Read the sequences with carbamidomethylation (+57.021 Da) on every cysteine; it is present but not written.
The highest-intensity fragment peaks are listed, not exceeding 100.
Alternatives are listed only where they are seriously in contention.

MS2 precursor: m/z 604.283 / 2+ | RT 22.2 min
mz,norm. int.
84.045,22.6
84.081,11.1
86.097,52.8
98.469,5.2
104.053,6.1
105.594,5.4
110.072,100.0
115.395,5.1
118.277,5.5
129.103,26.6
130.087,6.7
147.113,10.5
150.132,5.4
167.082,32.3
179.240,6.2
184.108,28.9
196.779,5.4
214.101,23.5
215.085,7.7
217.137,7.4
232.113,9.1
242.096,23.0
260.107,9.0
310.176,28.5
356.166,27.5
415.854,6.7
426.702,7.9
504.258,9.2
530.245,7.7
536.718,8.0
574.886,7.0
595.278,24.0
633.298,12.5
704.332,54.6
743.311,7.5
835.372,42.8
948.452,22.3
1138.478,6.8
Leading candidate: QMLMAEGHYK (0.99)
Modifications: none | Elemental formula: C52H82N14O15S2 | Share of listed intensity explained: 74% | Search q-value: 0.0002
Peak identities: 84.045 imm. E-H2O | 84.081 imm. K-NH3 | 86.097 imm. L/I | 104.053 imm. M | 110.072 imm. H | 129.103 y1-H2O+ | 130.087 y1-NH3+ | 147.113 y1+ | 232.113 a2+ | 242.096 b2-H2O+ | 260.107 b2+ | 310.176 y2+ | 356.166 b3-NH3+ | 504.258 y4+ | 595.278 prec-H2O++ | 633.298 y5+ | 704.332 y6+ | 743.311 b7-H2O+ | 835.372 y7+ | 948.452 y8+

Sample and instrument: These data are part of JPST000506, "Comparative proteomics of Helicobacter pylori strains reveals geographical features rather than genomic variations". Experimental condition: organism: Helicobacter pylori. Protein cleavage by trypsin.